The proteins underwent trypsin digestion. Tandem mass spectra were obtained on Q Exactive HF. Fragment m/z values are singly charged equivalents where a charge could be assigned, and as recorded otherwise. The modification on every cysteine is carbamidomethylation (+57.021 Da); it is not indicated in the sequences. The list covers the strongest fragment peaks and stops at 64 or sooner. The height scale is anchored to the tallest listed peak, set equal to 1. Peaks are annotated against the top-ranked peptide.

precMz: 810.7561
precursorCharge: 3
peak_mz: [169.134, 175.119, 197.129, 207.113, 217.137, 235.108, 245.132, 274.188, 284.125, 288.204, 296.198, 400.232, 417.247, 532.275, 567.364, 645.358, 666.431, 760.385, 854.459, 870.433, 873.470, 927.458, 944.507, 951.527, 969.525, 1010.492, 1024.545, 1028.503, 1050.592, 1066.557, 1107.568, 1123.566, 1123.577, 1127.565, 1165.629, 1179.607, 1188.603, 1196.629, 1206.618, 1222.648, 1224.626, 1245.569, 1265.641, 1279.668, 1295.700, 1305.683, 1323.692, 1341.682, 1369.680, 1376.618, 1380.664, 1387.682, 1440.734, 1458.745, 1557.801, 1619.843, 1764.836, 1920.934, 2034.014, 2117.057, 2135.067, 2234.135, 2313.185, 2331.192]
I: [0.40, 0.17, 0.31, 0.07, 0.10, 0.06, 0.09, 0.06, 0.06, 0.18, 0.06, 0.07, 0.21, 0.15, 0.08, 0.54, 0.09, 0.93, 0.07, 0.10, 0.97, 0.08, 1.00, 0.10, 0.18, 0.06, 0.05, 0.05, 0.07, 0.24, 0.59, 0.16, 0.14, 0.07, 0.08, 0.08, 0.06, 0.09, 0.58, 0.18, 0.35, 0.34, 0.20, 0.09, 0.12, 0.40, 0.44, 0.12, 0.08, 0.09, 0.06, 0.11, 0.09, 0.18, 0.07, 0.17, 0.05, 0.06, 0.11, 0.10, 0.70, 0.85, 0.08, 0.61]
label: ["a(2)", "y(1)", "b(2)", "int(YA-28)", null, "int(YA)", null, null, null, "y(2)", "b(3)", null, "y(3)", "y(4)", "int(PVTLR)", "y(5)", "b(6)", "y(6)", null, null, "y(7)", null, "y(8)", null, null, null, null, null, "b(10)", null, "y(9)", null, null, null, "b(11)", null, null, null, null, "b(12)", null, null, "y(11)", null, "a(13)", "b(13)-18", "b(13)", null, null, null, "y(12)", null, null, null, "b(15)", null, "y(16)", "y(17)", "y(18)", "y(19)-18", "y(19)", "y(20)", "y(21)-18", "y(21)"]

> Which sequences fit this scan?
VPVTLRPSAEDGTYALDLDELR
Conf.: near certain